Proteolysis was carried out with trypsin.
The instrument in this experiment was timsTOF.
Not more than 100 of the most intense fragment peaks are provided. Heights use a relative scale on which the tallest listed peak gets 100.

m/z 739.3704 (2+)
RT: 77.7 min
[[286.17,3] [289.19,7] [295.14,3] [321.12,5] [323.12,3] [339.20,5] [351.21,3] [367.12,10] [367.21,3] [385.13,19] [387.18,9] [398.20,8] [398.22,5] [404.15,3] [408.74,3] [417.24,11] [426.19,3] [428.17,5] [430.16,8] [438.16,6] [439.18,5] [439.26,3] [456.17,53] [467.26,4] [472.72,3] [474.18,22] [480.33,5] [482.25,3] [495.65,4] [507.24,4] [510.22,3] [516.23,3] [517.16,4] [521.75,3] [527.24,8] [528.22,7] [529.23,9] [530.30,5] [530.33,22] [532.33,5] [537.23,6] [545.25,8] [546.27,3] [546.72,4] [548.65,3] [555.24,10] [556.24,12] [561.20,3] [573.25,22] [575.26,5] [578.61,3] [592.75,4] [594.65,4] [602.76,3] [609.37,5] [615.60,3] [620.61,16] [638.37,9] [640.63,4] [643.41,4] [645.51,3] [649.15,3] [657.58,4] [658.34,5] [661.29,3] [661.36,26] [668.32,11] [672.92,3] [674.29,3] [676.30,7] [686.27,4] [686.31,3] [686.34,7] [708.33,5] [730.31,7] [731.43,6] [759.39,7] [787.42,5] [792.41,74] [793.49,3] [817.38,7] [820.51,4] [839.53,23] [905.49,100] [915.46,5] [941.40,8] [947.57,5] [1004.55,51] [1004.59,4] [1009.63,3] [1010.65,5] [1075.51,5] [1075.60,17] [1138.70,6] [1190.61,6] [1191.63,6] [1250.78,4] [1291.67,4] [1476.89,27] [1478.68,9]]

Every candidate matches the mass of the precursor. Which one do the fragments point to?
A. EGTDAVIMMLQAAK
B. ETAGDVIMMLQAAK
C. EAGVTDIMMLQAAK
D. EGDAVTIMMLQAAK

Answer: A
b and y ions with a match: 14 for A, 11 for B, 9 for C and 10 for D.

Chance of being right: 99%
Matched peaks: 289.19: y3; 385.13: b4-H2O; 387.18: int(TDAV); 417.24: y4; 456.17: b5-H2O; 474.18: b5; 530.33: y5; 555.24: b6-H2O; 573.25: b6; 658.34: a7; 661.36: y6; 668.32: b7-H2O; 686.34: b7; 792.41: y7; 817.38: b8; 905.49: y8; 1004.55: y9; 1075.60: y10; 1190.61: y11; 1191.63: y11 13C; 1291.67: y12